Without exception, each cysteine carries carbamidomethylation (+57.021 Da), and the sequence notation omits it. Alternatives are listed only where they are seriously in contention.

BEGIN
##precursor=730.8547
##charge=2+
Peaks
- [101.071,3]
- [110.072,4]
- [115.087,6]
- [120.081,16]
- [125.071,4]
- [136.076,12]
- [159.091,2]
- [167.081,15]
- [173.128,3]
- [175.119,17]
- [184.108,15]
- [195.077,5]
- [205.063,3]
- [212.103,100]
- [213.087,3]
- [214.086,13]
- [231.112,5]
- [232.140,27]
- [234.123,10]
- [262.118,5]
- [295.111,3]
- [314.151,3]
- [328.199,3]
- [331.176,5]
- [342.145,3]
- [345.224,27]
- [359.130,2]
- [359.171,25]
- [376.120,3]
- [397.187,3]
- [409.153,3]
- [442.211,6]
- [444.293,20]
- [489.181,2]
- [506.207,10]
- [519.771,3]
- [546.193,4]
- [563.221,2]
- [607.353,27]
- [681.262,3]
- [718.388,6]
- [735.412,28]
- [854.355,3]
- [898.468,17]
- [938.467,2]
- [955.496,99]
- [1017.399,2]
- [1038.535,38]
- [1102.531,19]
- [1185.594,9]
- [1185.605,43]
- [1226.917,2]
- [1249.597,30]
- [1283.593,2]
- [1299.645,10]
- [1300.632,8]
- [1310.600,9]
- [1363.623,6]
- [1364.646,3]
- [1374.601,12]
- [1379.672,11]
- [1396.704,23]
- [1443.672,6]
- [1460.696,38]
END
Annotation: y1 +R = 175.119; y2 +G = 232.140; y3 +L = 345.224; y4 +V = 444.293; y5 +Y = 607.353; y6 +Q = 735.412; y7 +Y = 898.468; y8 +G = 955.496; y9 +M(ox) = 1102.531; y10 +F = 1249.597; y11 +N = 1363.623; b2 +PN = 212.103; b3 +F = 359.171; b4 +M(ox) = 506.207; b5 +G = 563.221; b7 +YQ = 854.355; b8 +Y = 1017.399; y3-NH3 = 328.199; y6-NH3 = 718.388; y8-NH3 = 938.467; y9-CH4SO = 1038.535; y10-CH4SO = 1185.605; y11-CH4SO = 1299.645; b2-NH3 = 195.077; b3-NH3 = 342.145; b4-CH4SO = 442.211; b4-NH3 = 489.181; b5-NH3 = 546.193; a2 = 184.108; a3 = 331.176; p = 1460.696; internal M(ox)G = 205.063; internal NF-CO = 234.123; internal NF = 262.118; internal FM(ox) = 295.111; internal NFM(ox) = 409.153; immonium Q = 101.071; immonium F = 120.081; immonium Y = 136.076
Ranking: {"PNFM(ox)GYQYVLGR": "99%"}
Theoretical neutral mass: 1459.6918 Da; Precursor mass error: +2.1 ppm; Bond coverage: 11 of 11; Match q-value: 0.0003; From protein: Crystallin, gamma MX,-like 2 (crygmxl2, Q4VBU2); Protein positions: 49-60; Organism: Danio rerio; Precursor neutral mass: 1459.695 Da; Order not fixed by the main ion series: none

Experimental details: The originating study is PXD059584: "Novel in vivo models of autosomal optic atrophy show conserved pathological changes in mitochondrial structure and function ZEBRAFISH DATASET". In terms of species, the sample is from Danio rerio. Recorded for this sample: material: larval heads. The proteins underwent trypsin digestion. Data were collected on Q Exactive. Note that fragments of known charge are reported as if singly charged.